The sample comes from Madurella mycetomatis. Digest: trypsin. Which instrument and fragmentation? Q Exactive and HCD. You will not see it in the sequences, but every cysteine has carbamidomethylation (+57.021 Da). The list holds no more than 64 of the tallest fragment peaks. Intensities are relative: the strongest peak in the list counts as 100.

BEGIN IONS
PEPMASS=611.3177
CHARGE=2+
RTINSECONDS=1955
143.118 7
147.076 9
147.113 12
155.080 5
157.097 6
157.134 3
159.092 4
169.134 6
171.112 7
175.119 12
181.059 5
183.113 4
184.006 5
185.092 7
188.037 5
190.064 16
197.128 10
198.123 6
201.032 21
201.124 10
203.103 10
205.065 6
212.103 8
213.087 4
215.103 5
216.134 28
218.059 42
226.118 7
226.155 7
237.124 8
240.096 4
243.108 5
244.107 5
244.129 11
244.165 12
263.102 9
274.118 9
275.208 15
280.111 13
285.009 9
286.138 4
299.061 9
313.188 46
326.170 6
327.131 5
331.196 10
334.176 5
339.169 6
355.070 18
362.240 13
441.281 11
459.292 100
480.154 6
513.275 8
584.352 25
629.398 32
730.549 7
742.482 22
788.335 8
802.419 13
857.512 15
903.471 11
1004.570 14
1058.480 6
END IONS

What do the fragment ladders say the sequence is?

The precursor is at m/z 611.3177, its charge is 2+, and its neutral mass is 1220.621 Da.

y ladder, starting at 19.018 for water plus a proton, read from the C-terminus:
y1 147.113: +128.095 = K
y2 275.208: +128.095 = K
y3 362.240: +87.032 = S
y4 459.292: +97.052 = P
y6 629.398: +170.106 = a gap that could be A + V, or G + L/I
y7 742.482: +113.084 = L/I
y8 857.512: +115.030 = D
y9 1004.570: +147.058 = F
Interval from the last y ion to the full peptide (MH+): 217.06 = a gap that could be C(+57.02) + G

The b ions, taken from the N-terminus, build up from a proton (1.007):
b2 218.059: +217.052 = a gap that could be C(+57.02) + G
b4 480.154: +262.095 = a gap that could be D + F, or M + M

The steps fix [gap 217.052]FDL[gap 170.106]PSKK, where a mass stands for residues that they leave open. Mass does not tell L from I, so L stands for either.

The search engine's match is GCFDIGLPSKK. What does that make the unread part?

217.052 Da is GC[Carbamidomethyl], whose residues add up to 217.052.
170.106 Da is GL, whose residues add up to 170.106.
Whole peptide: calculated 1220.622 Da, measured 1220.621.

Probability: 99%
Fragment ions:
- y1 +K, 147.113
- y2 +K, 275.208
- y3 +S, 362.240
- y4 +P, 459.292
- y6 +GL, 629.398
- y7 +I, 742.482
- y8 +D, 857.512
- y9 +F, 1004.570
- b2 +GC, 218.059
- b4 +FD, 480.154
- y4-H2O, 441.281
- a2, 190.064
- DIG internal, 286.138
- PSK internal, 313.188